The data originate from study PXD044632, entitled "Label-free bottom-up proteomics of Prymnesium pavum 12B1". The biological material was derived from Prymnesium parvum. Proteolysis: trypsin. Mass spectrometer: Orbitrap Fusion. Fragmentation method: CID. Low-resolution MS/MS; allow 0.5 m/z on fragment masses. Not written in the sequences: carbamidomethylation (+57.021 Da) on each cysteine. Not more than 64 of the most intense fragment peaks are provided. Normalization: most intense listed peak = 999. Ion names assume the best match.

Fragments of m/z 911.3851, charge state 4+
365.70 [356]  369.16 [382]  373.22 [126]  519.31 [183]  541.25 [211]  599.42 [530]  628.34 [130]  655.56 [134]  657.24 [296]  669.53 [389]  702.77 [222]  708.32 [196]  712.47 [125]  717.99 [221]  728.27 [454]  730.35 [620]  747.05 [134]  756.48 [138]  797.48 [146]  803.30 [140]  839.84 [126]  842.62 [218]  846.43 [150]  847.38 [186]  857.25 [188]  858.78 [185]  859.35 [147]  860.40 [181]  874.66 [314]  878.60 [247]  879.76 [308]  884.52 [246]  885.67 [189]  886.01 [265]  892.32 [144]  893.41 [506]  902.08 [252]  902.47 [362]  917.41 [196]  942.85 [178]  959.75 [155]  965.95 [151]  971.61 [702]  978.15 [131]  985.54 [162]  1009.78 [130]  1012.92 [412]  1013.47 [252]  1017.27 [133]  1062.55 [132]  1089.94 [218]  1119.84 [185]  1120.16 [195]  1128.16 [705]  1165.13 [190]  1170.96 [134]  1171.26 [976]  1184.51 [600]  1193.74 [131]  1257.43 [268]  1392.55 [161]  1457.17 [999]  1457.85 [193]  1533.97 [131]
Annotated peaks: y6 at 730.35, y6++ at 365.70, y7 at 859.35, b12++ at 728.27, b16+++ at 599.42, b18++ at 1012.92, b19++ at 1062.55, b20++ at 1120.16, b21++ at 1184.51, b24+++ at 886.01, b25++ at 1392.55, b26++ at 1457.17, b29+++ at 1089.94, b30+++ at 1128.16, b31+++ at 1171.26, y11-H2O at 1257.43, y12++ or b19-H2O+++ at 702.77
Proposed peptides:
1) EEWDKLNKPADEPAGDNDVDEGDDEEPEKDEL	probable, 90%
Modified residues: none; Formula: C151H224N38O67; Precursor mass error: -4.8 ppm; Backbone bonds with an ion: 12 of 31; Protein match: Calreticulin (AB1Y20_008697, A0AB34IS83); Residues: 360-391; Neutral mass: 3641.511 Da; Residues the ladder does not order: E1-E12, P13-D16, N17-D18, G22-D24, P27-K29